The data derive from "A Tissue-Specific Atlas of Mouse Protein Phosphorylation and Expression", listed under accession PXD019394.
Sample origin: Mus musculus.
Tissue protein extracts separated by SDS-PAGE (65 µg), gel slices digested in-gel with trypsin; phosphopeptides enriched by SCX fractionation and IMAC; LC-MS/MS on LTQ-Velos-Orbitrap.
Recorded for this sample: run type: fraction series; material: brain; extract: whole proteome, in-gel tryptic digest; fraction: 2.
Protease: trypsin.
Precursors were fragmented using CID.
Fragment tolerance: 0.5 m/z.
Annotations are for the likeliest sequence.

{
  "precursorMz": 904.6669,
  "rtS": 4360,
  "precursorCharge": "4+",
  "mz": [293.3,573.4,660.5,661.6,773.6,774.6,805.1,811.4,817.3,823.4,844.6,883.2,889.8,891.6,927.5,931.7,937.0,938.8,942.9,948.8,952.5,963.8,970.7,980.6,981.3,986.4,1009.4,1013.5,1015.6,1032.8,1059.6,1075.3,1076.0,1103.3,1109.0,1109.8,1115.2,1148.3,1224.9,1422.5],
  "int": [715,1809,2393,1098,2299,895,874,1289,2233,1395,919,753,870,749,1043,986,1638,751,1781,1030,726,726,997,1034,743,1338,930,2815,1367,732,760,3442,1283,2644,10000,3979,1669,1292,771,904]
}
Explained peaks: {"573.4": "y(4)", "660.5": "y(5) +S", "773.6": "y(6) +L", "844.6": "y(7) +A", "931.7": "y(8) +S", "1032.8": "y(9) +T", "1224.9": "y(21)^2", "1075.3": "y(27)^3", "1109.0": "y(28)^3 +T", "293.3": "b(2) +YE", "805.1": "b(19)^3", "1422.5": "b(24)^2", "948.8": "b(24)^3", "986.4": "b(25)^3 +L", "1115.2": "b(28)^3 +SWL", "1148.3": "b(29)^3 +V", "1015.6": "y(9)-17 or b(26)^3", "661.6": "y(5) iso1", "774.6": "y(6) iso1"}
Putative peptide: YETWEEDQSPPFHYNTHYSTATSALSWLVR [fairly high, 90%]
Modifications: none | Chemical formula: C165H227N41O52 | Calculated monoisotopic mass: 3614.6379 Da | Precursor error: +0.2 ppm | Cleavages seen: 12 of 29 | Taxon: Mus musculus | Measured neutral mass: 3614.638 Da